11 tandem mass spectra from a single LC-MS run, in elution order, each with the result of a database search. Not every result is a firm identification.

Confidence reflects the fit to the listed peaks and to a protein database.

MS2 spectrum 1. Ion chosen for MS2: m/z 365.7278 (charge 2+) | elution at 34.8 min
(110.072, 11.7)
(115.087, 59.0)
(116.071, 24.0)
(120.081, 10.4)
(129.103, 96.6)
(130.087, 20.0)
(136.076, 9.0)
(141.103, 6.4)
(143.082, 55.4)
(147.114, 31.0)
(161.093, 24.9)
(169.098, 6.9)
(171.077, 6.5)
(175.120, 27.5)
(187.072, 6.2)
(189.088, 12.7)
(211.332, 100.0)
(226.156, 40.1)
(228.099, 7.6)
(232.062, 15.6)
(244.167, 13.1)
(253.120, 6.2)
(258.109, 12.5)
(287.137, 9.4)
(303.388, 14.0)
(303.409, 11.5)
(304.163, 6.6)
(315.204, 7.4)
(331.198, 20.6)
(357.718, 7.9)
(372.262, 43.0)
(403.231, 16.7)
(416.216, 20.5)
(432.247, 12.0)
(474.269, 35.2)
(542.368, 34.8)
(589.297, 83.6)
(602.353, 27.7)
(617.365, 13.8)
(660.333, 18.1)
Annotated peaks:
mz,ion
147.11,y1 +K
331.20,y3 +PS
432.25,y4 +T
602.35,y6 +GL
129.10,y1-H2O
130.09,y1-NH3
169.10,b2-NH3
Candidate: KGLTPSK - 80%
Neutral mass: 729.441 Da

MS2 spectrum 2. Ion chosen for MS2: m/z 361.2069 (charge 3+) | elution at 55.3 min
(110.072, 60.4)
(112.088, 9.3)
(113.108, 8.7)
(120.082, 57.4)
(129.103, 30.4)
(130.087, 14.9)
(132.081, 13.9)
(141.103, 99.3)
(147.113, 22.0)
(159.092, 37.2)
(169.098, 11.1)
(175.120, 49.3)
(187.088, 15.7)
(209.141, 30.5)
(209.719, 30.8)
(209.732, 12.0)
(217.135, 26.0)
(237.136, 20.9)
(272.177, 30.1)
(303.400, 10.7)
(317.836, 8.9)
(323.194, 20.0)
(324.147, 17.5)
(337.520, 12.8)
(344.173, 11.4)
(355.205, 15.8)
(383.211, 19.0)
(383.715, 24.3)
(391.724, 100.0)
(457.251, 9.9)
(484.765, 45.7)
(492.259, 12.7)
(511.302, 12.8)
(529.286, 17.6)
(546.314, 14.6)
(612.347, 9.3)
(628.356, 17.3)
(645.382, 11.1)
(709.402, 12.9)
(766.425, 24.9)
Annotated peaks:
mz,ion
175.12,y1 +R
546.31,y4 +TNR
645.38,y5 +V
323.19,y5 2+
391.72,y6 2+ +H
484.77,y7 2+ +W
529.29,y4-NH3
628.36,y5-NH3
383.21,y6-NH3 2+
272.18,a2
355.21,parent-H2O 3+
209.14,int HV-CO
237.14,int HV
324.15,int WH
110.07,imm(H)
112.09,imm(R-NH3)
159.09,imm(W)
Candidate: LWHVTNRR - 95%
PTMs: none
Share of listed intensity explained: 51%
Bond coverage: 5 of 7
Neutral mass: 1080.599 Da
Further peaks fit a co-eluting peptide: APFGPTHVQK/3 at m/z 361.20, with y1 147.11, b2 169.10, y4 511.30, y5 612.35, y6 709.40, y7 766.43

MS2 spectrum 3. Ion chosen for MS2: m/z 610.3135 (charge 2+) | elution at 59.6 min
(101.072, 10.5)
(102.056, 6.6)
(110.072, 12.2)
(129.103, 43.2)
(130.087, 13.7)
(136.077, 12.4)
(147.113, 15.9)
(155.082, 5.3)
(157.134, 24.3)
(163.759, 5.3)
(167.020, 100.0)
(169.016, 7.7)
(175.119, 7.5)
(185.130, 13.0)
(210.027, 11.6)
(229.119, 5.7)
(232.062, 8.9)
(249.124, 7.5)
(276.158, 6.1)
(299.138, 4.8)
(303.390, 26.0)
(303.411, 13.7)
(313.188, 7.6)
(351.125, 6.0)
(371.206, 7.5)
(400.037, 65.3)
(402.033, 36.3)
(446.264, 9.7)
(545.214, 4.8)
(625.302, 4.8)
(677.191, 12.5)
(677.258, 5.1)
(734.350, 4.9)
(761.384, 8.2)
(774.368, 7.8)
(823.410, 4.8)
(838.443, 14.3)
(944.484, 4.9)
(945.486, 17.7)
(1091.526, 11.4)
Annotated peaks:
mz,ion
147.11,y1 +K
276.16,y2 +E
446.26,y4 +LG
1091.53,y11
774.37,b8
944.48,b10 +LG
129.10,y1-H2O
130.09,y1-NH3
102.06,imm(E)
Candidate: KGSGESLDLGEK - 85%
PTMs: none
Share of listed intensity explained: 20%
Bond coverage: 4 of 11
Neutral mass: 1218.612 Da

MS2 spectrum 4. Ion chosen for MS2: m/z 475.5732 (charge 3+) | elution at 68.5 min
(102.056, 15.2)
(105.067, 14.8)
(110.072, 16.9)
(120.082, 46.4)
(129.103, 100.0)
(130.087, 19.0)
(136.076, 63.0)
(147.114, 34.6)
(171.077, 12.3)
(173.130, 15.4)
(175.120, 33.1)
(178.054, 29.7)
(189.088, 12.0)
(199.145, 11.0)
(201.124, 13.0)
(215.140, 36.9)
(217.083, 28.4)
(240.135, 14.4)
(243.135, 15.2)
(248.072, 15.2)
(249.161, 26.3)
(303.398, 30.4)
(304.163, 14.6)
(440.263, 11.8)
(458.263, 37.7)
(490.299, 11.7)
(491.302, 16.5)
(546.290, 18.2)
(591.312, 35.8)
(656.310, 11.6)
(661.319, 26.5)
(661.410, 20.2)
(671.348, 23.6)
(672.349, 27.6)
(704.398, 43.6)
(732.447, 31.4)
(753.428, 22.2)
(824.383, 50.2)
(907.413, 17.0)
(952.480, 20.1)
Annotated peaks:
mz,ion
175.12,y1 +R
304.16,y2 +E
546.29,y4 +LE
661.32,y5 +D
824.38,y6 +Y
952.48,y7 +K
656.31,y10 2+ +ETE
243.14,b2 +LE
215.14,a2
102.06,imm(E)
136.08,imm(Y)
Candidate: LETEKYDLEER - 98%
PTMs: none
Share of listed intensity explained: 29%
Bond coverage: 8 of 10
Neutral mass: 1423.698 Da

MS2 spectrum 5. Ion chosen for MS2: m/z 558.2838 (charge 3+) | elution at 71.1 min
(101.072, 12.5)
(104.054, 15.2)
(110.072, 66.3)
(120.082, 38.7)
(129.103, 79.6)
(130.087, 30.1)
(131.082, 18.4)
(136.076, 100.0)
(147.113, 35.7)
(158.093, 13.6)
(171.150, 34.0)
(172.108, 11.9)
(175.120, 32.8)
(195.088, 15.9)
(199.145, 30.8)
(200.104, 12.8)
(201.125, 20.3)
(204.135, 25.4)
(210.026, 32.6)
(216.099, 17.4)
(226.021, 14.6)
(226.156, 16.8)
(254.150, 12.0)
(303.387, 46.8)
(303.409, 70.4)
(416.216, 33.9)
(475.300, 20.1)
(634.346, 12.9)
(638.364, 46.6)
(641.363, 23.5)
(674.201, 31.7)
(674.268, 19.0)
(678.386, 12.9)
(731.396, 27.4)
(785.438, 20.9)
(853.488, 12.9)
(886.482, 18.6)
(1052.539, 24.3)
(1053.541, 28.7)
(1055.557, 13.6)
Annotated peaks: none
Candidate: no peptide assigned
Neutral mass: 1671.830 Da

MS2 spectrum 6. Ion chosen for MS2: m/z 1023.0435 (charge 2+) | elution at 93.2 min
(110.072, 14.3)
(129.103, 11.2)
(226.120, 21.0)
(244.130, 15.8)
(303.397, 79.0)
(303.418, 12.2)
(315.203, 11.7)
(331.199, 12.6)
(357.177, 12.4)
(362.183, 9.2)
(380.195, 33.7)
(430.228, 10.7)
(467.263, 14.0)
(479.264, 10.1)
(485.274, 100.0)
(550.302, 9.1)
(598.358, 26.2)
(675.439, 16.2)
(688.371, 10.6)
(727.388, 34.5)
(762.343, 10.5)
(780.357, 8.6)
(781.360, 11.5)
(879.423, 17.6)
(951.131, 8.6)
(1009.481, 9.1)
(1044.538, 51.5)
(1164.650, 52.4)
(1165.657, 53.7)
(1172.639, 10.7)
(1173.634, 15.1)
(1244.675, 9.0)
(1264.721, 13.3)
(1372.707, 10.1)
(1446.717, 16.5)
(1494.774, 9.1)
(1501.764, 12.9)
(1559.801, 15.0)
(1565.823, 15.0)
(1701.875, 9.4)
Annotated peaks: none
Candidate: unknown
Neutral mass: 2044.072 Da

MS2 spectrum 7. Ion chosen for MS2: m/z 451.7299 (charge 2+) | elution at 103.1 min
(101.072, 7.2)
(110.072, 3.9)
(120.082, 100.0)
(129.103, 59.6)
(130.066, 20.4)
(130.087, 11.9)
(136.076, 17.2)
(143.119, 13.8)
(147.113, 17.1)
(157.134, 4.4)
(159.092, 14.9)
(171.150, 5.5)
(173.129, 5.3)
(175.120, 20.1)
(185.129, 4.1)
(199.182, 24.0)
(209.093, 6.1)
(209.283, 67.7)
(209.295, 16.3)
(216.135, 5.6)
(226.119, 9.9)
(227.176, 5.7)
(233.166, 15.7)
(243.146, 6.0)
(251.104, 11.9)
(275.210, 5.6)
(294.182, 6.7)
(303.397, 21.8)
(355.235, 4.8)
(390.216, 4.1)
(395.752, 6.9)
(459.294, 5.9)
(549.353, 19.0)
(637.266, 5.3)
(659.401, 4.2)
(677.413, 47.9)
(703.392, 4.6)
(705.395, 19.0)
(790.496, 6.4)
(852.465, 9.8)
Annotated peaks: none
Candidate: no reliable match
Neutral mass: 901.445 Da

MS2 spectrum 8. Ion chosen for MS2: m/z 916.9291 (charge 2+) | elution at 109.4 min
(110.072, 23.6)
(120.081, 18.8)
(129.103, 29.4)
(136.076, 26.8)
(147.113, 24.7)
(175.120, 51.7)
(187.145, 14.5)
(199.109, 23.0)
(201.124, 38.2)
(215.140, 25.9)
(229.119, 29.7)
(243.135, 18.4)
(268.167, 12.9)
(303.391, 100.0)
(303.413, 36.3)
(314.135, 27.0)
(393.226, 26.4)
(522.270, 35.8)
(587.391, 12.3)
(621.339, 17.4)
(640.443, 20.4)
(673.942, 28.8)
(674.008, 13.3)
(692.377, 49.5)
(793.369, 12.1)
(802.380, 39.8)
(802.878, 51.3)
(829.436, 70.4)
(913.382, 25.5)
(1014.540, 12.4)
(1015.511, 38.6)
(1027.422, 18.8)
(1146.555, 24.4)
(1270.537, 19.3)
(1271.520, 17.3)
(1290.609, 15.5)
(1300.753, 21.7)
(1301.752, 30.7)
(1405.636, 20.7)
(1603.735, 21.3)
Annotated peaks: none
Candidate: not identified
Neutral mass: 1831.844 Da

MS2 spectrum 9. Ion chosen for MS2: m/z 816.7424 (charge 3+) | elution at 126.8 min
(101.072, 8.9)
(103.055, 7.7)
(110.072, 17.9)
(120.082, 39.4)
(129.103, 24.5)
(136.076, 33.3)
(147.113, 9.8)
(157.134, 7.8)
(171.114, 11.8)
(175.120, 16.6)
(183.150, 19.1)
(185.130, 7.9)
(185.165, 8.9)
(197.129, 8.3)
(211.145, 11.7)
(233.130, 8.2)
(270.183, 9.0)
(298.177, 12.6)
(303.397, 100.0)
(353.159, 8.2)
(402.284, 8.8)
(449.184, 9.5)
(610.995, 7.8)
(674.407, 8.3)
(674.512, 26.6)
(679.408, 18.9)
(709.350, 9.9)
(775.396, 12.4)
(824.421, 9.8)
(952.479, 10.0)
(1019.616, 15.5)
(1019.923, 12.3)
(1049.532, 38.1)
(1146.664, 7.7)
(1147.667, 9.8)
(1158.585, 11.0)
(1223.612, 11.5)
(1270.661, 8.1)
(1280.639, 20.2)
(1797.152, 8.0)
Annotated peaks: none
Candidate: unassigned
Neutral mass: 2447.205 Da

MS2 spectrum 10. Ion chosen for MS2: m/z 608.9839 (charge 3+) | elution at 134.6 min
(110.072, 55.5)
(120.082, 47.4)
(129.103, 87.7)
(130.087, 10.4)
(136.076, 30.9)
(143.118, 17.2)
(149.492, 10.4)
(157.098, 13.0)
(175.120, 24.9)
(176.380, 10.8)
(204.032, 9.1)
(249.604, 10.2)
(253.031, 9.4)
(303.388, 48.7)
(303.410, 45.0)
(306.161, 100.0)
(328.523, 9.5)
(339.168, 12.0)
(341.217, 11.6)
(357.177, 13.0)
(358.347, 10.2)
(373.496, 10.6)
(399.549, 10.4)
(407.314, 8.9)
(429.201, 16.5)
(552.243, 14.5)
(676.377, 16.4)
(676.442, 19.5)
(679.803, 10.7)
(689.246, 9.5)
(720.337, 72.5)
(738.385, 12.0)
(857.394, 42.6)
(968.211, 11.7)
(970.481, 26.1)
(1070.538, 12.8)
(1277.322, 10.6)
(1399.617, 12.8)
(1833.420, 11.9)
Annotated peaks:
mz,ion
175.12,y1 +R
306.16,y2 +M
720.34,y6
857.39,y7 +H
429.20,y7 2+
970.48,y8 +L
357.18,b3 +(+42.01)-AKD
339.17,b3-H2O
738.39,b7-H2O
110.07,imm(H)
Candidate: (+42.01)-AKDNLTAVLHGIEDMR - 90%
PTMs: acetylation on the N-terminus
Share of listed intensity explained: 41%
Bond coverage: 6 of 15
Neutral mass: 1823.930 Da

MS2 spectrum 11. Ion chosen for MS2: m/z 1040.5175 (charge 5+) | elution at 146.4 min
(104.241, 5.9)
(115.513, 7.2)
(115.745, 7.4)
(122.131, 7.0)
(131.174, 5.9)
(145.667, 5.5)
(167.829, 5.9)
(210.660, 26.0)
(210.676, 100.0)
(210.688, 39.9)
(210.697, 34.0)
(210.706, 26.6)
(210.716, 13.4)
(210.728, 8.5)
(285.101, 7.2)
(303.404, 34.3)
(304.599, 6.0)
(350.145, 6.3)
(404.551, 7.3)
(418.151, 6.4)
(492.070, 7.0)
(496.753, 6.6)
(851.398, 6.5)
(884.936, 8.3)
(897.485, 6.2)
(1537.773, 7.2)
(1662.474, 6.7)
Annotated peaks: none
Candidate: not identified
Neutral mass: 5197.551 Da

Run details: organism=Drosophila melanogaster. The enzyme used for digestion was trypsin. Fragmentation was carried out by HCD.